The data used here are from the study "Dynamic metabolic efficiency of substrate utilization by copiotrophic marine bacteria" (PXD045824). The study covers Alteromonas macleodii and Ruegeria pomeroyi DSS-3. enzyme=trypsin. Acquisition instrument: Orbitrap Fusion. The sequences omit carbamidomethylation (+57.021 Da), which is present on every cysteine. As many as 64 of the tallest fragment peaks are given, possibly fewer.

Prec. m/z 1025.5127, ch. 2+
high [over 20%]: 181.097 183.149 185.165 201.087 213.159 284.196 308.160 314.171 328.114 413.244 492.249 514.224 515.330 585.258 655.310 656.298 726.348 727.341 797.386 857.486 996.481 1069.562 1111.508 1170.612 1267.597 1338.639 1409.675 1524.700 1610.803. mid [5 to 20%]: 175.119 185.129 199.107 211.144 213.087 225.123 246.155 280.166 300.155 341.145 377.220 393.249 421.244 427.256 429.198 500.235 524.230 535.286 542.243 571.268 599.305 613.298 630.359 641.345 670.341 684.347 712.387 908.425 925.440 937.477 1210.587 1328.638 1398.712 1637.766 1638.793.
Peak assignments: 185.165 is a2, 213.159 is b2, 284.196 is b3, 300.155 is LDA internal, 314.171 is LAE internal, 377.220 is y3, 427.256 is LAEL internal, 429.198 is AELD internal, 492.249 is y4, 641.345 is b6, 655.310 is y5, 712.387 is b7, 726.348 is y6, 797.386 is y7, 908.425 is y8-NH3, 925.440 is y8, 996.481 is y9, 1111.508 is y10, 1210.587 is y11, 1267.597 is y12, 1338.639 is y13, 1409.675 is y14, 1524.700 is y15
First choice: VLAELDAAGVDAQAAYDMVK
Probability correct: 0.99
Formula: C89H144N22O31S | Mass error: +1.0 ppm | Explained intensity: 42% | Backbone bonds with an ion: 15 of 19 | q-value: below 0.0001 | From protein: TRAP dicarboxylate transporter, DctP subunit (SPO1454, Q5LTG0) | Protein's organism: Ruegeria pomeroyi | Neutral mass: 2049.011 Da | Residues the ladder does not order: V1-L2, E4-L5, M18-K20